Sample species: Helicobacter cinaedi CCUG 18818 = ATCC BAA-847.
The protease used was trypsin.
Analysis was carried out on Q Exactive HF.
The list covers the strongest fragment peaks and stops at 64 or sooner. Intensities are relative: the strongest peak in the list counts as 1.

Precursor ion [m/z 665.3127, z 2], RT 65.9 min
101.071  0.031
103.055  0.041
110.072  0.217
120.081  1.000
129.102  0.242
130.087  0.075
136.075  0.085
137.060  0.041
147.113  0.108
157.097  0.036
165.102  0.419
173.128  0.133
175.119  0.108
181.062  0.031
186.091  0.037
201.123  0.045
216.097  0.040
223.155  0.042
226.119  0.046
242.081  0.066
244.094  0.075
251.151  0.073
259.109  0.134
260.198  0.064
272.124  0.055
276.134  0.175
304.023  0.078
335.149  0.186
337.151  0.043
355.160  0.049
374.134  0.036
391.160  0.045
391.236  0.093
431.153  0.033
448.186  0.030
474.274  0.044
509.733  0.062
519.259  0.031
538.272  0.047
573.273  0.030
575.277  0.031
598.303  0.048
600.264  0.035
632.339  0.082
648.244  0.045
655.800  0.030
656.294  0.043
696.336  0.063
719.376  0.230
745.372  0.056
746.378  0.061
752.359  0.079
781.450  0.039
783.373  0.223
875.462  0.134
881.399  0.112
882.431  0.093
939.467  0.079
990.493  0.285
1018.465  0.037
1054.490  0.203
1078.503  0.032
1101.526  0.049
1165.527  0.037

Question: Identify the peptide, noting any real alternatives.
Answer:
- FQDGVSSAM(ox)MLK (fairly confident)

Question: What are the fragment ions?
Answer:
  147.113 y1
  260.198 y2
  391.236 y3
  538.272 y4
  696.336 y6
  783.373 y7
  882.431 y8
  939.467 y9
  1054.490 y10
  276.134 b2
  391.160 b3
  448.186 b4
  129.102 y1-H2O
  130.087 y1-NH3
  474.274 y4-CH4SO
  632.339 y6-CH4SO
  719.376 y7-CH4SO
  875.462 y9-CH4SO
  990.493 y10-CH4SO
  1165.527 y11-NH3
  259.109 b2-NH3
  374.134 b3-NH3
  431.153 b4-NH3
  272.124 int. DGV
  101.071 immonium Q
  120.081 immonium F

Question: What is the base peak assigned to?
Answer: The peak at m/z 120.081 is immonium F: the immonium ion of phenylalanine.

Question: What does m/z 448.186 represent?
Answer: m/z 448.186, ion b4, the first 4 residues (FQDG), charge 1+.

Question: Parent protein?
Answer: Uncharacterized protein (HCBAA847_1925, A0AAI8MP10), residues 23 to 34.

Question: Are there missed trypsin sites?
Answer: Missed sites: 0.